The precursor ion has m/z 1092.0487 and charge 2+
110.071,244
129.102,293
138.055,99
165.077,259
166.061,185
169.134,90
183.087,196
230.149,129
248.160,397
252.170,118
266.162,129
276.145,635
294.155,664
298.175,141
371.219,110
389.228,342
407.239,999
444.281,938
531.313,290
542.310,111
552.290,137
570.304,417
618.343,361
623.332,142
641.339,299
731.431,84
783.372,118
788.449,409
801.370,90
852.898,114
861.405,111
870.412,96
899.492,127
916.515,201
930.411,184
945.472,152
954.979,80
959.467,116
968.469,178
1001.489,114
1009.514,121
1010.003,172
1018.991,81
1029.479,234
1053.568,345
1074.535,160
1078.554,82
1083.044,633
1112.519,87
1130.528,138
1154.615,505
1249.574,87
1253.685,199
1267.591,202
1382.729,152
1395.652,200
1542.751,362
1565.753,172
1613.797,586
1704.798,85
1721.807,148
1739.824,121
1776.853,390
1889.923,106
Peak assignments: 248.160 is y2+ +TK | 444.281 is y4+ +PV | 531.313 is y5+ +S | 618.343 is y6+ +S | 731.431 is y7+ +L | 788.449 is y8+ +G | 916.515 is y9+ +Q | 1053.568 is y10+ +H | 1154.615 is y11+ +T | 1253.685 is y12+ +V | 1382.729 is y13+ +E | 1542.751 is y14+ +C(+57.02) | 1613.797 is y15+ +A | 1776.853 is y16+ +Y | 407.239 is b3+ +(+42.01)-HKV | 570.304 is b4+ +Y | 641.339 is b5+ +A | 801.370 is b6+ +C(+57.02) | 930.411 is b7+ +E | 1029.479 is b8+ +V | 1130.528 is b9+ +T | 1267.591 is b10+ +H | 1395.652 is b11+ +Q | 1565.753 is b13+ +GL | 783.372 is b13++ | 1739.824 is b15+ +SS | 870.412 is b15++ | 968.469 is b17++ +PV | 1018.991 is b18++ +T | 129.102 is y1-H2O+ | 230.149 is y2-H2O+ | 899.492 is y9-NH3+ | 389.228 is b3-H2O+ | 552.290 is b4-H2O+ | 623.332 is b5-H2O+ | 1112.519 is b9-H2O+ | 1249.574 is b10-H2O+ | 1721.807 is b15-H2O+ | 861.405 is b15-H2O++ | 959.467 is b17-H2O++ | 542.310 is a4+ | 1001.489 is a8+ | 1083.044 is precursor-H2O++ | 298.175 is int PVT | 110.071 is immonium H
Peptide matches: {"(+42.01)-HKVYAC(+57.02)EVTHQGLSSPVTK": "95%"}
Chemical formula: C95H151N27O30S; Matched intensity: 77%; Bond coverage: 15 of 18

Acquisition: Organism(s): Homo sapiens. Recorded for this sample: material: urine; clinical group: healthy; extract: protein fraction (ultrafiltration retentate, digested); fraction: fraction 7-9; method: LC-MS/MS, Q Exactive. Peptides were fragmented with HCD.